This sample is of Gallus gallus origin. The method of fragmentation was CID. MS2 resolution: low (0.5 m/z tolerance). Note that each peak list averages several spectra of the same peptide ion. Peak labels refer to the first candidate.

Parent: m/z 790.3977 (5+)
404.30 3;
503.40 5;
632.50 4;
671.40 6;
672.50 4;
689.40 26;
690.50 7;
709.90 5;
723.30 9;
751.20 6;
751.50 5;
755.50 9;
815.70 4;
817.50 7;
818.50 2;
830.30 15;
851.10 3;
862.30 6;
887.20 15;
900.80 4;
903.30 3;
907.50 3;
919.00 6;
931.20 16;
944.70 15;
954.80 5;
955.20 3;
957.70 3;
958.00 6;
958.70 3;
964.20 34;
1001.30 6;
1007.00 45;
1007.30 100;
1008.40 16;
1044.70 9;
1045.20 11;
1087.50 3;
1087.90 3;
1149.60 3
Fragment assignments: 1007.30 b27+++; 964.20 b26+++; 689.40 y6+; 931.20 b25+++ or y25-H2O+++; 1044.70 b28+++; 723.30 b7-H2O+; 690.50 y6+ isotope; 817.50 y7+; 503.40 y4+; 632.50 y5+; 900.80 b17++; 404.30 y3+; 851.10 b16++; 957.70 b18++; 818.50 y7+ isotope
What it could be: {"SDLKPSLYVHTVATMGVNTEYFQHAVEIQGEVQTR": "high"}
Chemical formula: C174H271N47O56S
Share of listed intensity explained: 53%
Backbone bonds with an ion: 10 of 34
Taxon: Gallus gallus
Stretches of unproven order: S1-G16, T19-V26, Q33-R35